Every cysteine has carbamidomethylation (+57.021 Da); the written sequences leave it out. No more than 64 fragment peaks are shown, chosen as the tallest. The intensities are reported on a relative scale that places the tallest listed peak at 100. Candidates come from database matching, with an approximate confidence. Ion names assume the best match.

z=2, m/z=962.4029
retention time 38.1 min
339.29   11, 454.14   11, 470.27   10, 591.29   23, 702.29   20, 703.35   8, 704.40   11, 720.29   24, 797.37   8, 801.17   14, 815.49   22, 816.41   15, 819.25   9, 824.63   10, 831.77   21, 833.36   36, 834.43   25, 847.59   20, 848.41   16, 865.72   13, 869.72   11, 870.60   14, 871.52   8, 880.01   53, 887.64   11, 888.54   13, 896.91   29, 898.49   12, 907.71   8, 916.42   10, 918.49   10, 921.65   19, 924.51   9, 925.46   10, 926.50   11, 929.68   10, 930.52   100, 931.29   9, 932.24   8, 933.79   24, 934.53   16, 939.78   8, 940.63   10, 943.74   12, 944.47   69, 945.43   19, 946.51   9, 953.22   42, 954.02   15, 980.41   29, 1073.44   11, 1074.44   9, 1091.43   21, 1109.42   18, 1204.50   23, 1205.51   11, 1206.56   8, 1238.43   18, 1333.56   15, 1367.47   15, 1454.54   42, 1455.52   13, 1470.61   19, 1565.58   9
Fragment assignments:
454.14 → y3+
591.29 → y4+
720.29 → y5+
833.36 → y6+
980.41 → y7+
1109.42 → y8+
1238.43 → y9+
1367.47 → y10+
1454.54 → y11+
896.91 → y14++
470.27 → b4+
815.49 → b7+
944.47 → b8+
1091.43 → b9+
1204.50 → b10+
1333.56 → b11+
1470.61 → b12+
880.01 → b14++
1565.58 → y12-NH3+
797.37 → b7-H2O+
1073.44 → b9-H2O+
916.42 → a8+
953.22 → parent-H2O++
816.41 → b7+ isotope
834.43 → y6+ isotope
945.43 → b8+ isotope
1205.51 → b10+ isotope
1455.52 → y11+ isotope
Candidates:
1. MPLQSEEEFIEHCQM[+15.9949], 50%
2. MPLQSEEEFLEHCQM[+15.9949], 50%
Mass alone cannot separate the I and L versions.
Precursor neutral mass: 1922.791 Da

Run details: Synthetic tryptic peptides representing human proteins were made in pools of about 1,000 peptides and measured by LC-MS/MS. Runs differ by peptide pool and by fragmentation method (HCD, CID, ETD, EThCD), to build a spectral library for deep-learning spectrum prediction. These are CID spectra acquired on Orbitrap Fusion ETD. Fragments were measured at unit resolution, so match them within 0.5 m/z. Material: synthetic peptides.